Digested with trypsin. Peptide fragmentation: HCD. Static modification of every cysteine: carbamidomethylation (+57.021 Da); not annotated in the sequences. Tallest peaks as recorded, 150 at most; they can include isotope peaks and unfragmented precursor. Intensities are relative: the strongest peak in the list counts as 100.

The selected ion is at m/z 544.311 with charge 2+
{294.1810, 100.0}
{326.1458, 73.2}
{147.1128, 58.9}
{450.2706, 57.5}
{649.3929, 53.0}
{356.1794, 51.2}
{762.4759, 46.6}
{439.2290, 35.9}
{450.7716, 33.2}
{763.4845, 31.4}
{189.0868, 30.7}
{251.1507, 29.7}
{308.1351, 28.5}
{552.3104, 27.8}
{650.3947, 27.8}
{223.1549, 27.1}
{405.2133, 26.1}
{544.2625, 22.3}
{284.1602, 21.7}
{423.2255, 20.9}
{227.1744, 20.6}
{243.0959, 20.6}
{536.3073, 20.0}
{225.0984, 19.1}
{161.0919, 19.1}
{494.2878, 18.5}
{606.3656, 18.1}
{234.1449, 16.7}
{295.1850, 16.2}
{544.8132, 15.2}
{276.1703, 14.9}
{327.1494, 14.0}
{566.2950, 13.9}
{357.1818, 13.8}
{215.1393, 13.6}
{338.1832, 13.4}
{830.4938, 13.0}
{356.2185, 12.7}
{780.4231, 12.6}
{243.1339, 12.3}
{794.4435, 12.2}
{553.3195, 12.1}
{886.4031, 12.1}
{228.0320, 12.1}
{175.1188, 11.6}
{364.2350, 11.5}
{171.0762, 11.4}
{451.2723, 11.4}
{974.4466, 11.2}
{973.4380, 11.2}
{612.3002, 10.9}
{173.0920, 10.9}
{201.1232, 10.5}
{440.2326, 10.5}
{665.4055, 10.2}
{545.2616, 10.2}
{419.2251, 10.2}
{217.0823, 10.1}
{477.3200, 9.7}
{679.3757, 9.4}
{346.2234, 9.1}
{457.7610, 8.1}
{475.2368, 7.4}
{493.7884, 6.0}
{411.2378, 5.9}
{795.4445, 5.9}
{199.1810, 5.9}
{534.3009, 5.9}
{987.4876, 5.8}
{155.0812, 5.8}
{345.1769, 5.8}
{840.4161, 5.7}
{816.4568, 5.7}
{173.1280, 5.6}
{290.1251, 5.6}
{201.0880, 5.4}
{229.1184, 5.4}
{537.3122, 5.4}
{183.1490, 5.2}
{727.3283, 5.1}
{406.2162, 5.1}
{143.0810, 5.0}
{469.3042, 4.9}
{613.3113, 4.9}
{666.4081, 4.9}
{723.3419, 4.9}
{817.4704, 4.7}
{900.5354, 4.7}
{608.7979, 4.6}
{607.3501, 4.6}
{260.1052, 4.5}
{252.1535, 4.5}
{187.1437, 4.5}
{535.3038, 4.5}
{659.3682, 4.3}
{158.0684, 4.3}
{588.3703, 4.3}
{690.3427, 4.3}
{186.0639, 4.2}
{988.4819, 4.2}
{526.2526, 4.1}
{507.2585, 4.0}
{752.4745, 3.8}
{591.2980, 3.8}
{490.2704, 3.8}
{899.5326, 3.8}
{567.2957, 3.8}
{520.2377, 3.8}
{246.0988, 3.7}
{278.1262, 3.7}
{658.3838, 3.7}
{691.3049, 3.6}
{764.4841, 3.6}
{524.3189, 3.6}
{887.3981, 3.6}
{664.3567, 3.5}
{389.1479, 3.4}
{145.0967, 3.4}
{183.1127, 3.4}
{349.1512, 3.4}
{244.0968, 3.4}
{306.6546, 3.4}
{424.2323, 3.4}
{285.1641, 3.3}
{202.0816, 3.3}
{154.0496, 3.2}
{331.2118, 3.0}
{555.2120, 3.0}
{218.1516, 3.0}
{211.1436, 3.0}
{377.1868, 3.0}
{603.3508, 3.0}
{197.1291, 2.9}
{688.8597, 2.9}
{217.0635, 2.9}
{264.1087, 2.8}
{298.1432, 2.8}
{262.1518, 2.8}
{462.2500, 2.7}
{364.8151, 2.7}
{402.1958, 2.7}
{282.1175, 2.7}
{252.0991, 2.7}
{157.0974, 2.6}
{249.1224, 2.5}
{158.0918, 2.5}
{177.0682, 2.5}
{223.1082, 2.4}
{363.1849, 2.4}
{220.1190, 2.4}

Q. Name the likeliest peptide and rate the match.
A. TSHILIEFK (very strong)

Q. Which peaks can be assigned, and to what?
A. y2 (294.18), b3 (326.15), y1 (147.11), y7++ (450.27), y5 (649.39), y6 (762.48), b4 (439.23), y7++ isotope (450.77), y6 isotope (763.48), b2 (189.09), internal HI (251.15), b3-H2O (308.14), b5 (552.31), y5 isotope (650.39), internal HI-CO (223.15), y3-H2O (405.21), y3 (423.23), internal IL (227.17), y4 (536.31), internal SH (225.10), a2 (161.09), y2 isotope (295.19), y2-H2O (276.17), b3 isotope (327.15), internal IE-CO (215.14), internal SHI (338.18), internal LIE (356.22), internal IE (243.13), b7 (794.44), internal HIL (364.24), b2-H2O (171.08), y7++ 2nd isotope (451.27), b4 isotope (440.23), b6 (665.41), internal HILI (477.32), y8++ (493.79), a4 (411.24), b7 isotope (795.44), internal IL-CO (199.18), b5-H2O (534.30), y4 isotope (537.31), y3-H2O isotope (406.22), internal ILIE (469.30), b6 isotope (666.41), internal HI isotope (252.15), y7 (899.53), y6 2nd isotope (764.48), a5 (524.32), y3 isotope (424.23), b8-H2O++ (462.25), b4++ (220.12)